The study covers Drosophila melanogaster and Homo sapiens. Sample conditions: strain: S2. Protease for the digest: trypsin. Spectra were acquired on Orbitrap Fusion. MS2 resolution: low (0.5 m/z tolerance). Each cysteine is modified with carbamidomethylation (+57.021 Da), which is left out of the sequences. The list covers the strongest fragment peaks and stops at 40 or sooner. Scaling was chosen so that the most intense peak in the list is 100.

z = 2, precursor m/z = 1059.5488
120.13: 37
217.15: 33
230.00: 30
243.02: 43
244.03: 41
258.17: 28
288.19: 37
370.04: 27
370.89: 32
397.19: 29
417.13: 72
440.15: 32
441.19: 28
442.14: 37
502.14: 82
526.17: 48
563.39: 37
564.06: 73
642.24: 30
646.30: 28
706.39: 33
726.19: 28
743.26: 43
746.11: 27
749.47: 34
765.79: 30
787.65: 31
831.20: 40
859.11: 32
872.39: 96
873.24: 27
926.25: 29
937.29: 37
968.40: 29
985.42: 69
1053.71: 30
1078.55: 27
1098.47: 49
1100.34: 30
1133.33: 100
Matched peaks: 120.13 = imm(F), 370.04 = y3-H2O, 417.13 = b3, 502.14 = y4, 564.06 = b4, 726.19 = y6-NH3, 743.26 = y6, 746.11 = b6-H2O, 872.39 = y7, 873.24 = y7 iso1, 968.40 = y8-NH3, 985.42 = y8, 1098.47 = y9, 1133.33 = b9
Peptide: (+42.01)-MENFSLQQLIELQNIQK
Reliability: strong, 90%
Lower-ranked matches: none close
Formula: C93H152N24O30S; Intensity explained: 47%; Backbone bonds with an ion: 7 of 16; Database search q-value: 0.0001